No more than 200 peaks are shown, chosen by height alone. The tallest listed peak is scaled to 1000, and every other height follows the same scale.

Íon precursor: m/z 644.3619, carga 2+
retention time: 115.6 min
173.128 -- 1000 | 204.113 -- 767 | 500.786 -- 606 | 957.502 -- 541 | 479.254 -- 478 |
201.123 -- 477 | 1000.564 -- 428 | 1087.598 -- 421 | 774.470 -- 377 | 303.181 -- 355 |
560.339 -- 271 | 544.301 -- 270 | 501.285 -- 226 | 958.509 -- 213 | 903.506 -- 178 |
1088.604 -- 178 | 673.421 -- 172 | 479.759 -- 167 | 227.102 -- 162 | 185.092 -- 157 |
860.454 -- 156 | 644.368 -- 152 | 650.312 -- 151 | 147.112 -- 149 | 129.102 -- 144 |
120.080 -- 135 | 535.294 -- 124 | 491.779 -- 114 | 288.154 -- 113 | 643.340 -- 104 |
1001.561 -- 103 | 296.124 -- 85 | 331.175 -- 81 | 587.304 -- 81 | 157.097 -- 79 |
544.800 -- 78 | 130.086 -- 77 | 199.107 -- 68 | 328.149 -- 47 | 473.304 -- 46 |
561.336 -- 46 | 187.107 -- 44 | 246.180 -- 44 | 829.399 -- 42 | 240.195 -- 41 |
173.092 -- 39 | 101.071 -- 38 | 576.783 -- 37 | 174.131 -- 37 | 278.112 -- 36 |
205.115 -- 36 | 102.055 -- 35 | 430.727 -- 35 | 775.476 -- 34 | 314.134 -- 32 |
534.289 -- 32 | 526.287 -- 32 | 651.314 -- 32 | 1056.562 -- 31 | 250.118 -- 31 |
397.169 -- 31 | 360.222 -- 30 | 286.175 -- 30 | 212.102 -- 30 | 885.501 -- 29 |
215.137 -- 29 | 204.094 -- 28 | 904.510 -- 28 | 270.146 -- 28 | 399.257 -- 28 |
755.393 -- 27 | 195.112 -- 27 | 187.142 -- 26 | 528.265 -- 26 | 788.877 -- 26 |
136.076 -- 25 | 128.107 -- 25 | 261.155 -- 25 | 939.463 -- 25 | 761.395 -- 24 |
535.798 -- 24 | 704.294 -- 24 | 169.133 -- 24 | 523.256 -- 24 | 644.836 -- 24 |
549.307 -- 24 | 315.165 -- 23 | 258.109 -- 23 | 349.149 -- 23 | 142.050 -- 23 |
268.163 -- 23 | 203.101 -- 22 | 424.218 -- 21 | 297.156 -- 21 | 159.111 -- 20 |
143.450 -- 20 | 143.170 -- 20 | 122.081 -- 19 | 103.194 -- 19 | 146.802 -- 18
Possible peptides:
* TVSPETISLNVK (99%)
Chemical formula: C56H98N14O20
Calculated monoisotopic mass: 1286.7082 Da
Cleavages seen: 10 of 11
Species: Homo sapiens
Precursor neutral mass: 1286.709 Da
What each peak is: a2 (173.128), y9++ (500.786), b2 (201.123), y9 (1000.564), y10 (1087.598), y7 (774.470), y5 (560.339), y10++ (544.301), y9++ M+1 (501.285), y8 (903.506), y10 M+1 (1088.604), y6 (673.421), internal-PE (227.102), internal-SP (185.092), y1 (147.112), y1-H2O (129.102), y10-H2O++ (535.294), y9-H2O++ (491.779), b3 (288.154), y9 M+1 (1001.561), internal-SPE-H2O (296.124), internal-SP-CO (157.097), y10++ M+1 (544.800), y1-NH3 (130.086), internal-PE-CO (199.107), internal-PET (328.149), y4 (473.304), internal-VS (187.107), y2 (246.180), a2 M+1 (174.131), immonium E (102.055), y7 M+1 (775.476), internal-SPE (314.134), y3 (360.222), y8-H2O (885.501), internal-TI (215.137), y8 M+1 (904.510), b3-H2O (270.146), internal-TI-CO (187.142), internal-PETIS (528.265), y10-H2O++ M+1 (535.798), internal-SLN (315.165), internal-SLN-H2O (297.156), internal-VS-CO (159.111)

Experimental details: Sample species: Homo sapiens. Sample details: material: colorectal tissue, microdissected cells (FFPE); clinical group: normal mucosa. The fragments were produced by HCD.